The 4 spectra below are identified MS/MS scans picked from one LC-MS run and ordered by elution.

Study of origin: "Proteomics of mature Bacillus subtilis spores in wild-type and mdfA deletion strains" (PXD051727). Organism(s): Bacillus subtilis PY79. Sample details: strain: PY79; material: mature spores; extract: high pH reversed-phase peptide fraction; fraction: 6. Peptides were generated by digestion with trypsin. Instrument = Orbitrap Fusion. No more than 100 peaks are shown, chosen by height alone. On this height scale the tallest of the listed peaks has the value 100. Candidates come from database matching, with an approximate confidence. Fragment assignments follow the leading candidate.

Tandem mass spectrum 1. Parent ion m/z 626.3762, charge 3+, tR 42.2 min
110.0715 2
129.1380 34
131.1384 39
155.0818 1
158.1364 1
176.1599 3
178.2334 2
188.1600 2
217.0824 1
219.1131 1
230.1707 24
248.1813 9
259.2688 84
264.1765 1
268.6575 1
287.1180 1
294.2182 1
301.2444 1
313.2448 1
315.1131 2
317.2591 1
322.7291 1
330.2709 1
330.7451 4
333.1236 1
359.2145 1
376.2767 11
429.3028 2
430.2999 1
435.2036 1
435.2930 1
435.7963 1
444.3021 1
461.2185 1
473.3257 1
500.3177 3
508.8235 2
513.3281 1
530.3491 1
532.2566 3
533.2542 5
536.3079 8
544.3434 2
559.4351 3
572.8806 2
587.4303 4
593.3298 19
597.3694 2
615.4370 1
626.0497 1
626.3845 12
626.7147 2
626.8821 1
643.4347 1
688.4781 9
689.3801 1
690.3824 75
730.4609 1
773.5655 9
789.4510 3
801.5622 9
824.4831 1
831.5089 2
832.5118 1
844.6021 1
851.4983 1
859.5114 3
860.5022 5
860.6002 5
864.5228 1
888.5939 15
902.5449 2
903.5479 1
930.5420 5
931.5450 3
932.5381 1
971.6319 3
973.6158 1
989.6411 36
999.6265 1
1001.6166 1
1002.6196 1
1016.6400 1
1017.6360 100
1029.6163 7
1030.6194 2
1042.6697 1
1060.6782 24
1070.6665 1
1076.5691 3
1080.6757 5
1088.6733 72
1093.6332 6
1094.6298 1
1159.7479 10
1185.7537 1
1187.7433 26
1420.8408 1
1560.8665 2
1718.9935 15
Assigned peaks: 376.2767 y1 +K[TMT6plex] | 536.3079 y2 +C[Carbamidomethyl] | 268.6575 y2++ | 593.3298 y3 +G | 690.3824 y4 +P | 789.4510 y5 +V | 1076.5691 y8 +SEA | 587.4303 b1 +[TMT6plex]-K[TMT6plex] | 294.2182 b1++ | 688.4781 b2 +T | 801.5622 b3 +I | 888.5939 b4 +S | 1017.6360 b5 +E | 1088.6733 b6 +A | 1187.7433 b7 +V | 435.7963 b4-H2O++ | 999.6265 b5-H2O | 500.3177 b5-H2O++ | 1070.6665 b6-H2O | 559.4351 a1 | 773.5655 a3 | 860.6002 a4 | 989.6411 a5 | 1060.6782 a6 | 1159.7479 a7 | 155.0818 PG internal | 217.0824 SE internal | 315.1131 PGC[Carbamidomethyl] internal | 230.1707 intact tag | 129.1380 reporter | 131.1384 reporter
Top hit: [TMT6plex]-K[TMT6plex]TISEAVPGC[Carbamidomethyl]K[TMT6plex]
Chance of being right: 0.99
Alternative assignments: -
Share of listed intensity explained: 70%; Observed mass: 1876.107 Da; Stretches of unproven order: none

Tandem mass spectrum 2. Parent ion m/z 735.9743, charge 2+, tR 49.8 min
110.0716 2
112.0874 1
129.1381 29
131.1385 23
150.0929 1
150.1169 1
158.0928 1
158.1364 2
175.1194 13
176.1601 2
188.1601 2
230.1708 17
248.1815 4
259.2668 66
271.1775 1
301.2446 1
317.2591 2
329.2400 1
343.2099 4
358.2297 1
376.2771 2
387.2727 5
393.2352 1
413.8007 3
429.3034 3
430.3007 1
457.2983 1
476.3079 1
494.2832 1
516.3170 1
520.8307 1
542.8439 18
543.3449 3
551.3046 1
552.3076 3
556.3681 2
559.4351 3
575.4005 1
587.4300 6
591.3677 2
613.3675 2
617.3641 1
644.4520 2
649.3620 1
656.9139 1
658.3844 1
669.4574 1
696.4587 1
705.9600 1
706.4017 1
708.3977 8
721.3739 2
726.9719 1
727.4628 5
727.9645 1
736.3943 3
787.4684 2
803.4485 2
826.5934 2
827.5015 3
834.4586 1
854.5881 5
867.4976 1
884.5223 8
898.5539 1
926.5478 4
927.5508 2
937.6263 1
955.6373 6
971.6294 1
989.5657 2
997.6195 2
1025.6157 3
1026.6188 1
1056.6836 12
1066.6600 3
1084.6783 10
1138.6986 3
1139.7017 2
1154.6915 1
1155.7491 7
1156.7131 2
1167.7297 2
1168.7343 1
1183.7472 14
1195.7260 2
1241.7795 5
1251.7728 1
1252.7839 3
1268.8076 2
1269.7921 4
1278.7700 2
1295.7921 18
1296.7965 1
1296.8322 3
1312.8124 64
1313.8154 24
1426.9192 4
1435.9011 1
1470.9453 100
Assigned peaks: 175.1194 y1 +R | 387.2727 y3 +VL | 516.3170 y4 +E | 617.3641 y5 +T | 827.5015 y7 +PI | 884.5223 y8 +G | 587.4300 b1 +[TMT6plex]-K[TMT6plex] | 644.4520 b2 +G | 854.5881 b4 +PI | 955.6373 b5 +T | 1084.6783 b6 +E | 542.8439 b6++ | 1183.7472 b7 +V | 1296.8322 b8 +L | 158.0928 y1-NH3 | 271.1775 y2-NH3 | 867.4976 y8-NH3 | 937.6263 b5-H2O | 1066.6600 b6-H2O | 559.4351 a1 | 826.5934 a4 | 1056.6836 a6 | 1155.7491 a7 | 726.9719 precursor-H2O++ | 727.4628 precursor-NH3++ | 1470.9453 precursor | 112.0874 Imm-R-NH3 | 230.1708 intact tag | 129.1381 reporter | 131.1385 reporter | 543.3449 b6++ M+1 | 727.9645 precursor-NH3++ M+1
Top hit: [TMT6plex]-K[TMT6plex]GPITEVLR
Chance of being right: 0.99
Alternative assignments: -
Share of listed intensity explained: 51%; Observed mass: 1469.934 Da; Stretches of unproven order: P3-I4

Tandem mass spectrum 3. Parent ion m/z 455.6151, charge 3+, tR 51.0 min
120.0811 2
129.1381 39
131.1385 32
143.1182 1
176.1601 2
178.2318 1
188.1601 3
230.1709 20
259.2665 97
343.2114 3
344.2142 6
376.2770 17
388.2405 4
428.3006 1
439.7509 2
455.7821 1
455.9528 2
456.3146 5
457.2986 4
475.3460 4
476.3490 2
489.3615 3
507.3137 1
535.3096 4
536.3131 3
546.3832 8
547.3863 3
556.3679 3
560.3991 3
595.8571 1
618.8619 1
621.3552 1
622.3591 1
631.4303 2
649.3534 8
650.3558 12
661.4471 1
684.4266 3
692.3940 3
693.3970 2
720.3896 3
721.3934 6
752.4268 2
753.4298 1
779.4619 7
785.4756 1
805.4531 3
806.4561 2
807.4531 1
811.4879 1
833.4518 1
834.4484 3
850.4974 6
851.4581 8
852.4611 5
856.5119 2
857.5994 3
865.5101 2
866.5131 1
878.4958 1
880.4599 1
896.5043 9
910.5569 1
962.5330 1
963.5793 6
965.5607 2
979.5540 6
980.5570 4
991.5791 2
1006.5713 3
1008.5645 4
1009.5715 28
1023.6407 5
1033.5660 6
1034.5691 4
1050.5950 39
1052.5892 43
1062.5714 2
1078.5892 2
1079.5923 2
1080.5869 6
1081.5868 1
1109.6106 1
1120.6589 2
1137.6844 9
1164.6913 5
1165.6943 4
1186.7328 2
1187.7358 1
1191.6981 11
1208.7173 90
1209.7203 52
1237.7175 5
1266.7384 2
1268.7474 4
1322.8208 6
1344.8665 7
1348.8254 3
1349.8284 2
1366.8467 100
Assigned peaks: 376.2770 y1 +K[TMT6plex] | 475.3460 y2 +V | 546.3832 y3 +A | 388.2405 b2 +[TMT6plex]-GT | 535.3096 b3 +F | 649.3534 b4 +N | 720.3896 b5 +A | 507.3137 a3 | 621.3552 a4 | 692.3940 a5 | 120.0811 Imm-F | 230.1709 intact tag | 129.1381 reporter | 131.1385 reporter | 476.3490 y2 M+1 | 536.3131 b3 M+1 | 547.3863 y3 M+1 | 693.3970 a5 M+1
Top hit: [TMT6plex]-GTFNAVAVK[TMT6plex]
Chance of being right: 0.90
Alternative assignments: -
Share of listed intensity explained: 18%; Observed mass: 1363.823 Da; Stretches of unproven order: G1-T2

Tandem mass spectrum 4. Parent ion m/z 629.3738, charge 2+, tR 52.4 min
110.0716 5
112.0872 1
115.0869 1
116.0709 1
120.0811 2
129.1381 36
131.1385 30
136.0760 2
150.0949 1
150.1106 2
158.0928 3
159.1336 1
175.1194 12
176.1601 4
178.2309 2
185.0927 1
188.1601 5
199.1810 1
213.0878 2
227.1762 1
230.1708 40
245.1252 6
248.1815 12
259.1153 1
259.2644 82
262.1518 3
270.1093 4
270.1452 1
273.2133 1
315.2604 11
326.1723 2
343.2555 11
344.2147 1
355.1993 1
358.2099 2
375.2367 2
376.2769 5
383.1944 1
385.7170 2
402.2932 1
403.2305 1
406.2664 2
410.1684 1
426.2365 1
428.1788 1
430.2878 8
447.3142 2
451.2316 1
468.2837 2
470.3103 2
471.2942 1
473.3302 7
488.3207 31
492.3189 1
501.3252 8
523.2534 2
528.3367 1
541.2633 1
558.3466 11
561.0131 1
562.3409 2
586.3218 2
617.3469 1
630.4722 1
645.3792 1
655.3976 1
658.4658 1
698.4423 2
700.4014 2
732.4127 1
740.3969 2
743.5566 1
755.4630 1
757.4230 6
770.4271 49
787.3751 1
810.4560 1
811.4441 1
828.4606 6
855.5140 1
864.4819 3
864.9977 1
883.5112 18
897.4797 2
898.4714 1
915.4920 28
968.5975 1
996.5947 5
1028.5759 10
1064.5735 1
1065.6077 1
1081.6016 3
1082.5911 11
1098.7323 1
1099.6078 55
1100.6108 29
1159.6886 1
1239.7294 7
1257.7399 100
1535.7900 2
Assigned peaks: 175.1194 y1 +R | 262.1518 y2 +S | 375.2367 y3 +I | 488.3207 y4 +L | 700.4014 y6 +PD | 757.4230 y7 +G | 828.4606 y8 +A | 915.4920 y9 +S | 343.2555 b1 +[TMT6plex]-I | 430.2878 b2 +S | 501.3252 b3 +A | 558.3466 b4 +G | 655.3976 b5 +P | 770.4271 b6 +D | 883.5112 b7 +L | 996.5947 b8 +I | 158.0928 y1-NH3 | 245.1252 y2-NH3 | 358.2099 y3-NH3 | 470.3103 y4-H2O | 471.2942 y4-NH3 | 586.3218 y5-NH3 | 740.3969 y7-NH3 | 810.4560 y8-H2O | 897.4797 y9-H2O | 898.4714 y9-NH3 | 1065.6077 b9-H2O | 315.2604 a1 | 402.2932 a2 | 473.3302 a3 | 855.5140 a7 | 968.5975 a8 | 1257.7399 precursor | 270.1093 GPD internal | 326.1723 PDL internal | 383.1944 GPDL internal | 112.0872 Imm-R-NH3 | 230.1708 intact tag | 129.1381 reporter | 131.1385 reporter
Top hit: [TMT6plex]-ISAGPDLISR
Chance of being right: 0.99
Alternative assignments: -
Share of listed intensity explained: 61%; Observed mass: 1256.733 Da; Stretches of unproven order: none